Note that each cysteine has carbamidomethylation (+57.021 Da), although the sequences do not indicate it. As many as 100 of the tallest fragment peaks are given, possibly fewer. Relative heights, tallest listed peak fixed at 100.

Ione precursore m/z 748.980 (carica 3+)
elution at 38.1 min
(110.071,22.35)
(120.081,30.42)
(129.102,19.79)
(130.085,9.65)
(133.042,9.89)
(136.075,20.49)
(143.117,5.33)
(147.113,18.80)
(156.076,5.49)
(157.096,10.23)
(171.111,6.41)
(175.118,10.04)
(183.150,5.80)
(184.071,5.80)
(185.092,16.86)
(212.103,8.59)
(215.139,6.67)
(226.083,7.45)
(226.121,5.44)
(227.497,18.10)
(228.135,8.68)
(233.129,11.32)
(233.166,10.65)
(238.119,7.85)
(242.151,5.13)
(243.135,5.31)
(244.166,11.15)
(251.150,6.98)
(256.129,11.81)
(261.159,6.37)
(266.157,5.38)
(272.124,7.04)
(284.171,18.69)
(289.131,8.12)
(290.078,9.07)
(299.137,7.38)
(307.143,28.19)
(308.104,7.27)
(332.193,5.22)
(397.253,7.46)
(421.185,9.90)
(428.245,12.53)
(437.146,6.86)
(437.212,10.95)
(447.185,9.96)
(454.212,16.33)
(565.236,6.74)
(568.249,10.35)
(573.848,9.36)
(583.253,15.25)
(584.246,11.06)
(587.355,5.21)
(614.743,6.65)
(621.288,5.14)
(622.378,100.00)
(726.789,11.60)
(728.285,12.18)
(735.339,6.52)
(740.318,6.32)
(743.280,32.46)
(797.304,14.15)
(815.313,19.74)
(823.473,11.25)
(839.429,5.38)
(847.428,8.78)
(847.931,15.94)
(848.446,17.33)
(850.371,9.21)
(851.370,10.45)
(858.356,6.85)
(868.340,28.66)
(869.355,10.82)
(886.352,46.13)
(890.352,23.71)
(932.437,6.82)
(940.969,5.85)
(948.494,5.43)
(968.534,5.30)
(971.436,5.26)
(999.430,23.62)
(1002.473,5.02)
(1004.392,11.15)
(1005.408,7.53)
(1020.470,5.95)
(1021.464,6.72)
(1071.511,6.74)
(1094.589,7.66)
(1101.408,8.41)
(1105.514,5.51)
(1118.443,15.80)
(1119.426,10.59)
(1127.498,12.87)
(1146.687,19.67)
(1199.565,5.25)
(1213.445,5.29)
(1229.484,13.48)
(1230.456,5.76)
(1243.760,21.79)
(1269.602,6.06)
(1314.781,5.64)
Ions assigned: 110.071 H immonium, 120.081 F immonium, 129.102 y1-H2O, 130.085 y1-NH3, 133.042 C(cam) immonium, 143.117 a2, 147.113 y1, 171.111 b2, 289.131 y2-H2O, 307.143 y2, 437.146 internal FCE, 437.212 b4, 454.212 y3, 565.236 y4-H2O, 568.249 b5, 583.253 y4, 614.743 y9-H2O++, 728.285 b6, 743.280 y5, 797.304 b7-H2O, 815.313 b7, 858.356 a8, 868.340 b8-H2O, 886.352 b8, 890.352 y6, 971.436 a9, 999.430 b9, 1004.392 y7, 1101.408 y8-NH3, 1118.443 y8, 1127.498 b10, 1229.484 y9-NH3
Candidate: AVEHMCSALQNNFCEFCK (very high)
Backbone bonds with an ion: 15 of 17; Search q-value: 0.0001; Precursor neutral mass: 2243.918 Da; Stretches of unproven order: A1-V2, E3-H4

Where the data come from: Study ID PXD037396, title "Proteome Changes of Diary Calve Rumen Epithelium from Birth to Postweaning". The sample analysed here came from Bos taurus. The sample: strain: Holstein; material: rumen epithelium. Peptides were generated by digestion with trypsin. How were the spectra acquired? On Q Exactive HF, using HCD.